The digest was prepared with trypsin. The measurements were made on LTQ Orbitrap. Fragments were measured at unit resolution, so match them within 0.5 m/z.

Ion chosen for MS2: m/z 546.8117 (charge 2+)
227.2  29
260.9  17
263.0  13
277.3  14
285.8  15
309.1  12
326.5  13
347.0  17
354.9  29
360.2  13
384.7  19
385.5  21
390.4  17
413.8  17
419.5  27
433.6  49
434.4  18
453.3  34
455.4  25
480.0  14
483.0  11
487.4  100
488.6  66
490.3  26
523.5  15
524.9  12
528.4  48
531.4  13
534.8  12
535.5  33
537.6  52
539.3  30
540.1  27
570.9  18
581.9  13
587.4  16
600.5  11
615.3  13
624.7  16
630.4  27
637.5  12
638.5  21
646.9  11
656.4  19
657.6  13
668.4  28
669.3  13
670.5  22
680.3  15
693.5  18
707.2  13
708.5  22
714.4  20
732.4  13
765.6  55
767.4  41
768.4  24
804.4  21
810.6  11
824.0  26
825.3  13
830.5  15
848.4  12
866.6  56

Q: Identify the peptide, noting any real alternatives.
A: LIVVT(+79.97)PSRK 0.98

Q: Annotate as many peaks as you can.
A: [(227.2, "b2+"), (390.4, "y3+"), (487.4, "y4+"), (490.3, "y8++"), (537.6, "prec-H2O++"), (668.4, "y5+"), (669.3, "y5+ isotope"), (767.4, "y6+"), (768.4, "y6+ isotope"), (866.6, "y7+")]

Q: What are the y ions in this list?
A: y3, y4, y5, y6, y7 and y8.